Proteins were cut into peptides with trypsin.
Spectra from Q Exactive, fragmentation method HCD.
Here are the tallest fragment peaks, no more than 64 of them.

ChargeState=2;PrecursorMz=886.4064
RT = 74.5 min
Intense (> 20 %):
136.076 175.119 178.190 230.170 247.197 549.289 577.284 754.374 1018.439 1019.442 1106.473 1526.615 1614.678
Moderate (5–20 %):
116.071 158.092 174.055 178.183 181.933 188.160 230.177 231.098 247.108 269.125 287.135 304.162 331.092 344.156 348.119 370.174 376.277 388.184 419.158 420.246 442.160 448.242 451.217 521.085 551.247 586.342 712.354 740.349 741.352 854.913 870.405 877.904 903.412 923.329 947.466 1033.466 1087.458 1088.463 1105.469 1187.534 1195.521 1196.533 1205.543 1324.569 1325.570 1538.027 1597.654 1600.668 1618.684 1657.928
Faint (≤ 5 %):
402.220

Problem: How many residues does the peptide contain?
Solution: Residue count: 11.

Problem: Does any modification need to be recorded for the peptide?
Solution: Yes, the peptide has a TMT 6/10/11-plex tag on the N-terminus and dioxidation on W1.

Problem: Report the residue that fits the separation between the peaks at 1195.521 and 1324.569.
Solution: Here the gap is 129.048, a match for glutamate (E) with its residue mass of 129.043.

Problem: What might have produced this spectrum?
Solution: (tmt)-W(diox)EYYDSVYTER
Certainty: probable, 90%
Other candidates: none found

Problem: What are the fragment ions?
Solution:
136.076: Y immonium
158.092: y1-17
175.119: y1
230.170: whole tag
231.098: int(TE)
287.135: y2-17
304.162: y2
388.184: y3-17
420.246: a1
442.160: int(YYD)
448.242: b1
451.217: int(SVYT)
549.289: a2
551.247: y4-17
577.284: b2
712.354: a3
740.349: b3
754.374: y6
903.412: b4
1018.439: b5
1087.458: b6-18
1105.469: b6
1195.521: y9
1324.569: y10
1325.570: y10 isotope

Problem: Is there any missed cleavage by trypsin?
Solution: There are none.

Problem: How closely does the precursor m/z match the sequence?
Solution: +2.4 ppm, based on a calculated m/z of 886.4043.

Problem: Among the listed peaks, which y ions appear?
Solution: y1, y2, y6, y9 and y10.